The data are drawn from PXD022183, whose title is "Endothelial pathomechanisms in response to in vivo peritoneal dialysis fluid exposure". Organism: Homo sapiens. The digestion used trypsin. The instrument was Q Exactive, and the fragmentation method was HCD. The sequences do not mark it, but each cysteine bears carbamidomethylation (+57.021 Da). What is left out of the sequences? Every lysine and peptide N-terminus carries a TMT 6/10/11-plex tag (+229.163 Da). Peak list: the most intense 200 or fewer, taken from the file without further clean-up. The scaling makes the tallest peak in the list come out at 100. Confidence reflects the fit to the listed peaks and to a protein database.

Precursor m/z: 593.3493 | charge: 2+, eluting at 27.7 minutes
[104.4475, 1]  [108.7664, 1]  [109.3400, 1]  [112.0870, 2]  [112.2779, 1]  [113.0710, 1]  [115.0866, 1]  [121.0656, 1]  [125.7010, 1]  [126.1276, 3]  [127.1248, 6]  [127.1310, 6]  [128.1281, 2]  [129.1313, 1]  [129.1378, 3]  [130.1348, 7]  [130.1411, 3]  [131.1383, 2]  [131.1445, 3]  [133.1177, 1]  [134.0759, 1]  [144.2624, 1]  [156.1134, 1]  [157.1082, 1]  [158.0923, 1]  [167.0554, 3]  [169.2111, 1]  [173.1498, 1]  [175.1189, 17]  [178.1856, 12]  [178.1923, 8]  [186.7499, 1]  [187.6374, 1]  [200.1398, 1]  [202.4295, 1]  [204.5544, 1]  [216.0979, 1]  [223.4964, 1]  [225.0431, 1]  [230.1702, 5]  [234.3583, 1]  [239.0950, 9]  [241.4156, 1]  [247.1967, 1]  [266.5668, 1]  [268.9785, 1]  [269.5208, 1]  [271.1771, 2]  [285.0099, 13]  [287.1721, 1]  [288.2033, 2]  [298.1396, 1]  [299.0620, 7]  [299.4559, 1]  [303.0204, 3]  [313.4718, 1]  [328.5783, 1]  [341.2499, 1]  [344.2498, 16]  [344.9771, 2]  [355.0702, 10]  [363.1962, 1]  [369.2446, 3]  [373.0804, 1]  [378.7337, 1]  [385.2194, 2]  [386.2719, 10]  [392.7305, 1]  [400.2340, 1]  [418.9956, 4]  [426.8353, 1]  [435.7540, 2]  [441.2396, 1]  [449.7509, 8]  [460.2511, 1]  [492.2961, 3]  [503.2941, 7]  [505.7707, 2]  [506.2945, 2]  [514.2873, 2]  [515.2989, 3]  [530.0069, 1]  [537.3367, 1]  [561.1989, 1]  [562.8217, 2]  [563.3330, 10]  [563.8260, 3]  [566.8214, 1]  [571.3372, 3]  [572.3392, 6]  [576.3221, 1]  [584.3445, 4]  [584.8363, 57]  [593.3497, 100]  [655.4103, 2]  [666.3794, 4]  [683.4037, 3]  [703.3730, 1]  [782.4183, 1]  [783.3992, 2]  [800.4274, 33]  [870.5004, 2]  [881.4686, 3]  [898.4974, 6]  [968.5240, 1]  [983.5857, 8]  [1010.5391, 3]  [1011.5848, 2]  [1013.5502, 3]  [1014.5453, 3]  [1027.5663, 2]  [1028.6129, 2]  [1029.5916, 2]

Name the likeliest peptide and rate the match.
RPAETNLR
Probability correct: 95%

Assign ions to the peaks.
175.12: y1 | 288.20: y2 | 503.29: y4 | 703.37: y6 | 800.43: y7 | 386.27: b1 | 683.40: b4 | 392.73: b5²⁺ | 898.50: b6 | 449.75: b6²⁺ | 1011.58: b7 | 506.29: b7²⁺ | 157.11: y1-H2O | 158.09: y1-NH3 | 271.18: y2-NH3 | 385.22: y3-NH3 | 782.42: y7-H2O | 783.40: y7-NH3 | 537.34: b3-NH3 | 666.38: b4-NH3 | 881.47: b6-NH3 | 441.24: b6-NH3²⁺ | 655.41: a4 | 870.50: a6 | 983.59: a7 | 584.34: prec-H2O²⁺ | 584.84: prec-NH3²⁺ | 593.35: prec²⁺ | 216.10: int. TN | 298.14: int. PAE | 112.09: imm(R-NH3) | 230.17: intact tag | 126.13: tag reporter | 127.12: tag reporter | 127.13: tag reporter | 128.13: tag reporter | 129.13: tag reporter | 129.14: tag reporter | 130.13: tag reporter | 130.14: tag reporter | 131.14: tag reporter | 131.14: tag reporter

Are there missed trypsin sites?
Count: 0.

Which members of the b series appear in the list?
b1, b4, b5, b6 and b7.

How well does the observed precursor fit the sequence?
m/z (calc) = 593.3487; error = +1.0 ppm.